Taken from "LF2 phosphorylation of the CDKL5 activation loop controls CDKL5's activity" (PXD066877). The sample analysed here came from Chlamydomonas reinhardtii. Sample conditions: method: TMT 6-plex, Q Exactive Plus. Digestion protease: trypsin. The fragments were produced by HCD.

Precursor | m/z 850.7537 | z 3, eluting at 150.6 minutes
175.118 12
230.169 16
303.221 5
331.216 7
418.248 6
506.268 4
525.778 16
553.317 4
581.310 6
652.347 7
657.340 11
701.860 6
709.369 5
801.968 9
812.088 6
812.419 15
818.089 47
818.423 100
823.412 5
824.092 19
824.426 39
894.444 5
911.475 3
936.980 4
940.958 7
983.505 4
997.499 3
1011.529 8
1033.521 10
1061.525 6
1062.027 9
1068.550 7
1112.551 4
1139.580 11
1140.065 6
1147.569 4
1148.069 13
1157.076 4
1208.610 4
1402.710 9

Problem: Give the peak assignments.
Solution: 175.118 (y1) | 1011.529 (y12) | 506.268 (y12++) | 1068.550 (y13) | 1139.580 (y14) | 331.216 (b1) | 418.248 (b2) | 581.310 (b3) | 652.347 (b4) | 709.369 (b5) | 823.412 (b6) | 894.444 (b7) | 525.778 (b8++) | 1208.610 (y15-H3PO4) | 1402.710 (y17-H3PO4) | 701.860 (y17-H3PO4++) | 1061.525 (y24-H3PO4++) | 1033.521 (b8-NH3) | 657.340 (b11-H3PO4++) | 940.958 (b20-H3PO4++) | 997.499 (b21-H3PO4++) | 303.221 (a1) | 553.317 (a3) | 818.089 (precursor-H3PO4+++) | 230.169 (tag ion) | 818.423 (precursor-H3PO4+++ isotope) | 1062.027 (y24-H3PO4++ isotope)

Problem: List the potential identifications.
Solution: [TMT6plex]-TSYAGNARPPS[Phospho]AGPGGGGGGILGNR [99%]

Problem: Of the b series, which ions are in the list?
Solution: b1, b2, b3, b4, b5, b6, b7 and b8.